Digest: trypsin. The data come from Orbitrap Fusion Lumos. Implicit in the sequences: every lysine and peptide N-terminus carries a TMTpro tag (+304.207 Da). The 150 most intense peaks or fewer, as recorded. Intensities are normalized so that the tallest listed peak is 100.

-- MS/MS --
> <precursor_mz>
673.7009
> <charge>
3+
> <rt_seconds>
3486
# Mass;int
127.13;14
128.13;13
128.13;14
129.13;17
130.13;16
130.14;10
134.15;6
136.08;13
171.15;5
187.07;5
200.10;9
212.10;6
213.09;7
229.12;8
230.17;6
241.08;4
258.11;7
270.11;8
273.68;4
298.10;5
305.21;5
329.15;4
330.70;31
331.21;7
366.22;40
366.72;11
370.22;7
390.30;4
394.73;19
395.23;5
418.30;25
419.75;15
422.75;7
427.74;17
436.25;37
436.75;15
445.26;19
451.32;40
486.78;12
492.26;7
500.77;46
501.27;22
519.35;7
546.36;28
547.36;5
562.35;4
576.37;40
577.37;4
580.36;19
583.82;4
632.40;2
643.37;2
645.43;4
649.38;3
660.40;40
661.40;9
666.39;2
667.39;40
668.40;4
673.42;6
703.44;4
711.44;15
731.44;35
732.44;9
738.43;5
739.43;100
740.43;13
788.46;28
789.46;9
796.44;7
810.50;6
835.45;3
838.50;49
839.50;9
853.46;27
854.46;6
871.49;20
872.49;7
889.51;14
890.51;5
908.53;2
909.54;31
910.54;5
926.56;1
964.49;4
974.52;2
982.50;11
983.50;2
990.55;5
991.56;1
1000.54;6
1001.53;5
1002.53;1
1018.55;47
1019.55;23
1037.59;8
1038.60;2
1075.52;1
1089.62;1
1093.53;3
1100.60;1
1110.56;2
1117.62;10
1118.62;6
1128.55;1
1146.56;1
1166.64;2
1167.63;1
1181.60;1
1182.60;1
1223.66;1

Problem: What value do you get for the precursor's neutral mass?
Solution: Using (m/z − 1.00728) × 3, the mass is 2018.081 Da.

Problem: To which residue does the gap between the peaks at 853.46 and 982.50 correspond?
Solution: The gap equals 129.04 and corresponds to glutamate (E), which has a residue mass of 129.04.

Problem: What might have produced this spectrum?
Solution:
1) TLGYVAQEGESEK: 98%

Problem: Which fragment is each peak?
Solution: 127.13 = reporter, 128.13 = reporter, 128.13 = reporter, 129.13 = reporter, 130.13 = reporter, 130.14 = reporter, 134.15 = reporter, 136.08 = immonium Y, 305.21 = tag ion, 329.15 = internal-AQE, 451.32 = y1, 519.35 = b2, 562.35 = y2-H2O, 576.37 = b3, 577.37 = b3 isotope, 580.36 = y2, 649.38 = y3-H2O, 667.39 = y3, 668.40 = y3 isotope, 711.44 = a4, 739.43 = b4, 740.43 = b4 isotope, 796.44 = y4, 810.50 = a5, 835.45 = y5-H2O, 838.50 = b5, 839.50 = b5 isotope, 853.46 = y5, 854.46 = y5 isotope, 909.54 = b6, 910.54 = b6 isotope, 964.49 = y6-H2O, 982.50 = y6, 983.50 = y6 isotope, 1037.59 = b7, 1038.60 = b7 isotope, 1093.53 = y7-NH3, 1110.56 = y7, 1166.64 = b8, 1181.60 = y8, 1182.60 = y8 isotope, 1223.66 = b9

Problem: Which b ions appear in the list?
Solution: b2, b3, b4, b5, b6, b7, b8 and b9.

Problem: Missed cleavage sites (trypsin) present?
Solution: No.